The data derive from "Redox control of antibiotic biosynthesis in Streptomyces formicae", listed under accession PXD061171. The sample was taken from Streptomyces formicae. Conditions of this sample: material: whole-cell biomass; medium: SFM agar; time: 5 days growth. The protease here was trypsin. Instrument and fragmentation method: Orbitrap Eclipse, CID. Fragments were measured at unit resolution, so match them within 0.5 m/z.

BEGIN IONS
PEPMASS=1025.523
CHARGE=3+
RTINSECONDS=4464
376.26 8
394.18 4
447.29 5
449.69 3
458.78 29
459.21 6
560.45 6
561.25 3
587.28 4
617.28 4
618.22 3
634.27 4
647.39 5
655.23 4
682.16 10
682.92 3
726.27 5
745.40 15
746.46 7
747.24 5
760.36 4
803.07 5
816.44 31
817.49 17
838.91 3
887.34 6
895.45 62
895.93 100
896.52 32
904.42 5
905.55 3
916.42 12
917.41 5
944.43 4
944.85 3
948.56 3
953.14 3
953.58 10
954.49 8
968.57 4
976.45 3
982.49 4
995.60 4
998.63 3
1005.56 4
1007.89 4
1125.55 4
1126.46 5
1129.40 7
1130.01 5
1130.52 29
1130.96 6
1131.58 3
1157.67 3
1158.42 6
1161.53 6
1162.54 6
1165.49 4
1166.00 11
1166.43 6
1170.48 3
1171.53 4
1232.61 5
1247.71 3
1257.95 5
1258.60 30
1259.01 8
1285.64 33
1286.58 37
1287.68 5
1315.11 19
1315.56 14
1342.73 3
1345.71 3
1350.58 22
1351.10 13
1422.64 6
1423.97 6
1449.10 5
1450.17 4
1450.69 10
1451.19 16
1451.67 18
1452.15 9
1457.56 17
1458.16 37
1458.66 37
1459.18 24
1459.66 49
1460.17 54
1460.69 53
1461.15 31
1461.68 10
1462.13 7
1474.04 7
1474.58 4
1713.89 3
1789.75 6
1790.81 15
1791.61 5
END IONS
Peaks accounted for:
ion	m/z
y3 +QRR	459.21
y4 +Q	587.28
y7 +EAE	916.42
y7²⁺	458.78
y13²⁺	803.07
y15 +GQ	1789.75
y15²⁺	895.93
y16²⁺ +D	953.14
y19²⁺ +PQE	1130.52
y20²⁺ +A	1166.00
y23²⁺ +LGQ	1315.11
y24²⁺ +A	1350.58
b1 +[TMTpro]-A	376.26
b2 +A	447.29
b3 +L	560.45
b4 +G	617.28
b5 +Q	745.40
b6 +A	816.44
b9 +PQE	1170.48
b10 +D	1285.64
b11 +G	1342.73
b24²⁺	1451.19
y9-NH3	1161.53
b6 isotope	817.49
y7 isotope	917.41
Putative IDs: {"[TMTpro]-AALGQAPQEDGQLELAFDEAEQQRR": "99%"}
Chemical formula: C124[13C]7H209N37[15N]2O46 | Calculated monoisotopic mass: 3073.5389 Da | Matched intensity: 33% | Bond coverage: 14 of 24 | Species: Streptomyces formicae | Observed mass: 3073.547 Da